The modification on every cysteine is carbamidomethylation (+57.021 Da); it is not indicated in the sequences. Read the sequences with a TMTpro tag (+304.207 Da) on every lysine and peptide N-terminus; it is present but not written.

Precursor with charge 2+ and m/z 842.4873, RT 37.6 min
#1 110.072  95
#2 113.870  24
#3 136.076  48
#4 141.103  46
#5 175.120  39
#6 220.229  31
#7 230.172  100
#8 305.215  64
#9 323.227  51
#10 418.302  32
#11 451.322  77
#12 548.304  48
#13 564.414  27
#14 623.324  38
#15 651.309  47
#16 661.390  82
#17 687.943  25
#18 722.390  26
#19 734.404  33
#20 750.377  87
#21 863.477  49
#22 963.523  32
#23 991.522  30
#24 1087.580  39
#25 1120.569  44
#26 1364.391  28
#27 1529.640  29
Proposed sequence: GCEVIQEIK, 0.99
PTMs: only the fixed ones | Molecular formula: C61[13C]14H128N14[15N]4O22S | Mass error: +4.6 ppm | Intensity explained: 39% | From protein: RNA-binding protein Ro60 (RO60, O08848) | Protein positions: 70-78 | Organism: Mus musculus | Residues whose order the peaks leave open: G1-E3
Peak identities:
#1 110.072  95 "unassigned"
#2 113.870  24 "unassigned"
#3 136.076  48 "unassigned"
#4 141.103  46 "unassigned"
#5 175.120  39 "unassigned"
#6 220.229  31 "unassigned"
#7 230.172  100 "unassigned"
#8 305.215  64 "intact tag"
#9 323.227  51 "unassigned"
#10 418.302  32 "unassigned"
#11 451.322  77 "y1"
#12 548.304  48 "unassigned"
#13 564.414  27 "y2"
#14 623.324  38 "a3"
#15 651.309  47 "b3"
#16 661.390  82 "unassigned"
#17 687.943  25 "unassigned"
#18 722.390  26 "a4"
#19 734.404  33 "unassigned"
#20 750.377  87 "b4"
#21 863.477  49 "b5"
#22 963.523  32 "unassigned"
#23 991.522  30 "b6"
#24 1087.580  39 "unassigned"
#25 1120.569  44 "b7"
#26 1364.391  28 "unassigned"
#27 1529.640  29 "unassigned"

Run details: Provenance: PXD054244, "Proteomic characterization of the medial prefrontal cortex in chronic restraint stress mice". Source species: Mus musculus. Experimental condition: material: medial prefrontal cortex. Peptides were generated by digestion with trypsin. Instrument | Orbitrap Fusion Lumos.